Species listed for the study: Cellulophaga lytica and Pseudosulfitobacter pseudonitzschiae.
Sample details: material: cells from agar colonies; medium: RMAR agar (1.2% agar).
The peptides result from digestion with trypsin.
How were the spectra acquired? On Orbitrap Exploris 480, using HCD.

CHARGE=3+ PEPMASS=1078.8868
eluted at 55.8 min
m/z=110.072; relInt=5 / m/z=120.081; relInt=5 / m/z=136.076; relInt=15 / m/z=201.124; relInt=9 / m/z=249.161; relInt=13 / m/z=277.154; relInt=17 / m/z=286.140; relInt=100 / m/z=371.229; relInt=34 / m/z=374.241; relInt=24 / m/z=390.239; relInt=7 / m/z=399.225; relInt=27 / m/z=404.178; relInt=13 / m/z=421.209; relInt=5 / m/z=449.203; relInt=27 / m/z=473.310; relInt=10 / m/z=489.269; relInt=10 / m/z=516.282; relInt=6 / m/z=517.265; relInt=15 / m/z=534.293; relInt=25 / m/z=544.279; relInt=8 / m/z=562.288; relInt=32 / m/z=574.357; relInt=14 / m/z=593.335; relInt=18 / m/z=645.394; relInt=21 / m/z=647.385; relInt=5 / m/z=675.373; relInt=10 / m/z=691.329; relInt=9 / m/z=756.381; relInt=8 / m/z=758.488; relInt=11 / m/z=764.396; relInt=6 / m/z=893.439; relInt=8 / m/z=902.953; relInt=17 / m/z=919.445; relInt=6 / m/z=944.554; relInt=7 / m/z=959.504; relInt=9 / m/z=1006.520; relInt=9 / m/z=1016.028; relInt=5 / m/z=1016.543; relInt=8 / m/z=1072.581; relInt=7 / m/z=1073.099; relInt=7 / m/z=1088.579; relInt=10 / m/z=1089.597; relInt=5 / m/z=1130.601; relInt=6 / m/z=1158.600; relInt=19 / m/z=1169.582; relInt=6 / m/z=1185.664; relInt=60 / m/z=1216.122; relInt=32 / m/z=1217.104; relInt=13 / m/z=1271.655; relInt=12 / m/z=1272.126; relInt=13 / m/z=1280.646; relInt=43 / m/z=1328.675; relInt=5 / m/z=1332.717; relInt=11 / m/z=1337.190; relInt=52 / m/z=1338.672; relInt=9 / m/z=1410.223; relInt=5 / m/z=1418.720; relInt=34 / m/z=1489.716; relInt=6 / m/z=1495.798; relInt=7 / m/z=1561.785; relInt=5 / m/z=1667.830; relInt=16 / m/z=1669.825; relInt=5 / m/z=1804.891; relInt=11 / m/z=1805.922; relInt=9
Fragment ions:
286.140	b3
1185.664	y12
1337.190	y25(2+)
1280.646	y24(2+)
1418.720	y26(2+)
371.229	y8-17(2+)
1216.122	y23(2+)
562.288	b5
449.203	GDLY internal
399.225	b4
534.293	a5
374.241	y4
645.394	y7
1158.600	y22(2+)
593.335	y12(2+)
277.154	LY internal
902.953	y17(2+)
1667.830	y16
136.076	Y immonium
574.357	y6
1272.126	y24-17(2+)
249.161	LY-28 internal
1271.655	y24-18(2+)
1332.717	y13
758.488	y8
1804.891	y17
675.373	b6
473.310	y5
959.504	y18(2+)
201.124	TV internal
544.279	b5-18
944.554	y9
1072.581	y20(2+)
1495.798	y14
390.239	LYL internal
919.445	b8
1410.223	y26-17(2+)
1328.675	y25-17(2+)
120.081	F immonium
110.072	H immonium
1016.028	y19(2+)
Interpretation: LGDLYLEDGDILLHGDYFPGSWLATVGGLK
Conf.: almost certain
Also possible: none
Modifications: none
Elemental formula: C151H224N34O45
Error: +3.1 ppm
Share of listed intensity explained: 81%
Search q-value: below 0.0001
Organism: Cellulophaga lytica
Measured neutral mass: 3233.639 Da
Stretches of unproven order: L1-D3, G9-D10, G15-D16, P19-S21, G27-K30